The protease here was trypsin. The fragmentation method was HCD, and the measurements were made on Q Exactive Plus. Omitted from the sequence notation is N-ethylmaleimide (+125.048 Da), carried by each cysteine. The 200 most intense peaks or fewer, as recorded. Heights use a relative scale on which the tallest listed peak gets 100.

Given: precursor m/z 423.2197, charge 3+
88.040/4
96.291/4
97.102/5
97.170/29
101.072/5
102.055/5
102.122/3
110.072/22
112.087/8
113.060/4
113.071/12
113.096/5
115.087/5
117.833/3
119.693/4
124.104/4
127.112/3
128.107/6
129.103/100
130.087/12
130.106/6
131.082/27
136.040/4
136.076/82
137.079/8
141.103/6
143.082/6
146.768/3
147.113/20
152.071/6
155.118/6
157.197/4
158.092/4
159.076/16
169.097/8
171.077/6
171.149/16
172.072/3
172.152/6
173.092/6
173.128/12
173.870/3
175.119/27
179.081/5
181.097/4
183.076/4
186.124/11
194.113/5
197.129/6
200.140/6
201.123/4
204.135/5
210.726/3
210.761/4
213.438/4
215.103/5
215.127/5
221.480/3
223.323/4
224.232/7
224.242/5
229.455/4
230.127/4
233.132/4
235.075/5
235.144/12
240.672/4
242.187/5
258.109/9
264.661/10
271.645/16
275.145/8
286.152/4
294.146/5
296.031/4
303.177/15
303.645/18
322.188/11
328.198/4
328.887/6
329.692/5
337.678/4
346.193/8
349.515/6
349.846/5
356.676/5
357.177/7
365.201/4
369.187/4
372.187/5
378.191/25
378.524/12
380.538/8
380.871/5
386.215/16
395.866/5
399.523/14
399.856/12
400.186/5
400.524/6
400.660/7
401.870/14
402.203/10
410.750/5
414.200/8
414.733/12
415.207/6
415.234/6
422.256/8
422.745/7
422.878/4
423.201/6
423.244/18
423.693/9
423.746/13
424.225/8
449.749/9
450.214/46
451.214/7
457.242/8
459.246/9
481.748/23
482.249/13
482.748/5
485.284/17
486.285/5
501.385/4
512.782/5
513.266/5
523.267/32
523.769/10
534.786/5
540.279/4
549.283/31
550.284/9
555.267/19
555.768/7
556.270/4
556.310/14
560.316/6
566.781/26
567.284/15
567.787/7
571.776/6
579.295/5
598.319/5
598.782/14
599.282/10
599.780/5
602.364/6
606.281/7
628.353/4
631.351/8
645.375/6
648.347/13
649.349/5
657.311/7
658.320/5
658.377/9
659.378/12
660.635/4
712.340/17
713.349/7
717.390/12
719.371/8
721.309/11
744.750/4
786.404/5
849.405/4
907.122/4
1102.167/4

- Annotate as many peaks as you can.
  175.12 y1, 303.18 y2, 450.21 y3, 549.28 y4, 275.15 y4²⁺, 712.34 y5, 356.68 y5²⁺, 200.14 b2, 328.20 b3, 457.24 b4, 556.31 b5, 719.37 b6, 158.09 y1-NH3, 286.15 y2-NH3, 386.22 y3-CH4SO, 485.28 y4-CH4SO, 648.35 y5-CH4SO, 357.18 QEV internal, 101.07 immonium Q, 102.06 immonium E, 112.09 immonium R-NH3, 136.08 immonium Y, 137.08 immonium Y isotope, 451.21 y3 isotope, 486.29 y4-CH4SO isotope, 550.28 y4 isotope, 649.35 y5-CH4SO isotope, 713.35 y5 isotope

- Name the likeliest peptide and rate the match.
  * AKQEVYVM[Oxidation]QR: 99%
Probably co-isolated: ASM[Oxidation]LKDM[Oxidation]HFR [z=3] - 159.08 b2, 322.19 y2, 459.25 y3, 606.28 y4, 721.31 y5, 849.41 y6